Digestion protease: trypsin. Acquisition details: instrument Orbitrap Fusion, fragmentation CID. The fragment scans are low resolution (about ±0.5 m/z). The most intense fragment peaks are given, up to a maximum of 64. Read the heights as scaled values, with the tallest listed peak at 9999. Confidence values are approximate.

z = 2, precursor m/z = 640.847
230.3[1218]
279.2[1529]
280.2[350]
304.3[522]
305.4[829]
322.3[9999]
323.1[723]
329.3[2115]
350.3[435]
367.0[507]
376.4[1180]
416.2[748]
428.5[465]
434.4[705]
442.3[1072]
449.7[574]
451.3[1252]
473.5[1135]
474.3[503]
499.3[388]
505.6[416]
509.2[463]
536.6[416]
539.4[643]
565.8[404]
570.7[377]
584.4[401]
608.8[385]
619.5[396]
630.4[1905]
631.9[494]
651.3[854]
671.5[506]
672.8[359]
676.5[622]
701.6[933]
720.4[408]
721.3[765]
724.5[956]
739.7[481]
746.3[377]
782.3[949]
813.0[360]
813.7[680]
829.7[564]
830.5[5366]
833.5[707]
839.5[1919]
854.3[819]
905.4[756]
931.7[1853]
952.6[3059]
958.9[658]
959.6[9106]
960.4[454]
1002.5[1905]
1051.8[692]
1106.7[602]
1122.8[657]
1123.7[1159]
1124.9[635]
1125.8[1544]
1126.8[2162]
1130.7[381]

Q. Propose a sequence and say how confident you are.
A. [TMT6plex]-VLGMAEEFR
Probability: 0.99

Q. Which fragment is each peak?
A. {"y(2)": 322.3, "b(7)": 959.6, "b(6)": 830.5, "y(8)": 952.6, "b(1)": 329.3, "y(7)": 839.5, "b(4)": 630.4, "y(3)": 451.3, "b(2)": 442.3, "y(6)": 782.3, "b(5)": 701.6, "y(5)": 651.3, "b(8)": 1106.7, "y(2)-H2O": 304.3, "b(7) M+1": 960.4, "b(3)": 499.3}

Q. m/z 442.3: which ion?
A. For m/z 442.3, the assignment is b(2): the first 2 residues (VL), charge 1+.